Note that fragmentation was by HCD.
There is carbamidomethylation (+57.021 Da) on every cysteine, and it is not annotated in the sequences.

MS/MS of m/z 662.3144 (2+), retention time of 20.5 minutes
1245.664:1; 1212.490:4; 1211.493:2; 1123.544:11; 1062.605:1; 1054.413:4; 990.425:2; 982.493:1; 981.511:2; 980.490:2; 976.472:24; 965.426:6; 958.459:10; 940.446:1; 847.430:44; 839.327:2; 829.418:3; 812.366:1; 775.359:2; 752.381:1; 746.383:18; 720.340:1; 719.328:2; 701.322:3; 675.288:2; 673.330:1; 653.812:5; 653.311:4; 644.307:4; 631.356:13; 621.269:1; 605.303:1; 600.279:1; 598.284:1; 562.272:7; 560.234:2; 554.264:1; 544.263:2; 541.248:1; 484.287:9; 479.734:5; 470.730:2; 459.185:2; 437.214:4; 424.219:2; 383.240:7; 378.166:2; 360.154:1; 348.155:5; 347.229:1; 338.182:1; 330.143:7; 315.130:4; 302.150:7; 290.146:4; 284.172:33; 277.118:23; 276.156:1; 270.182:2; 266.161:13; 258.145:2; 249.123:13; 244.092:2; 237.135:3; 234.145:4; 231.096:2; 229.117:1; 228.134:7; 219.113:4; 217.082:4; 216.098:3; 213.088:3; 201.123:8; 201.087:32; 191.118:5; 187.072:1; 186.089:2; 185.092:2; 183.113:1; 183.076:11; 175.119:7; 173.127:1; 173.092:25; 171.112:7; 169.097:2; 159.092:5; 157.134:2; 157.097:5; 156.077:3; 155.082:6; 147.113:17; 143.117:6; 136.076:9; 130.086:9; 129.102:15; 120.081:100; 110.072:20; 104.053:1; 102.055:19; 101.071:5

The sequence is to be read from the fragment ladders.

Neutral mass 1322.614 Da (precursor m/z 662.3144, 2+).

Stepping through the y ions from the C-terminus, beginning from water plus a proton (19.018):
y1 147.113: +128.095 = K
y2 284.172: +137.059 = H
y3 383.240: +99.068 = V
y4 484.287: +101.047 = T
y5 631.356: +147.069 = F
y6 746.383: +115.027 = D
y7 847.430: +101.047 = T
y8 976.472: +129.042 = E
y9 1123.544: +147.072 = F
Remaining mass between the last y ion and MH+: 200.08 = possibly A + E (order not shown)

b ions read from the N-terminal end; the starting point is a proton (1.007):
b2 201.087: +200.080 = possibly A + E (order not shown)
b3 348.155: +147.068 = F

The steps fix <200.080>FETDFTVHK, where a mass stands for residues that they leave open.

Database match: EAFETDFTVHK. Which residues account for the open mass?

EA weighs 200.080, for the gap of 200.080.
Its calculated mass is 1322.614 Da, and the precursor gives 1322.614.

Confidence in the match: 0.99
What each peak is: a1 (102.06), imm(H) (110.07), imm(F) (120.08), y1-H2O (129.10), y1-NH3 (130.09), y1 (147.11), a2 (173.09), int(TV-CO) (173.13), b2-H2O (183.08), int(TV-H2O) (183.11), int(AF-CO) (191.12), b2 (201.09), int(TV) (201.12), int(ET-H2O) (213.09), int(TD) (217.08), int(AF) (219.11), int(ET) (231.10), int(VH) (237.14), int(FT) (249.12), y2-H2O (266.16), int(FE) (277.12), y2 (284.17), b3-H2O (330.14), int(TVH) (338.18), b3 (348.16), int(FET-H2O) (360.15), int(FET) (378.17), y3 (383.24), y7++ (424.22), b4-H2O (459.19), y8-H2O++ (479.73), y4 (484.29), b5-H2O (560.23), y9++ (562.27), y5 (631.36), prec-H2O++ (653.31), prec-H2O++ iso1 (653.81), y6 (746.38), y7-H2O (829.42), y7 (847.43), y8-H2O (958.46), y8 (976.47), y9 (1123.54)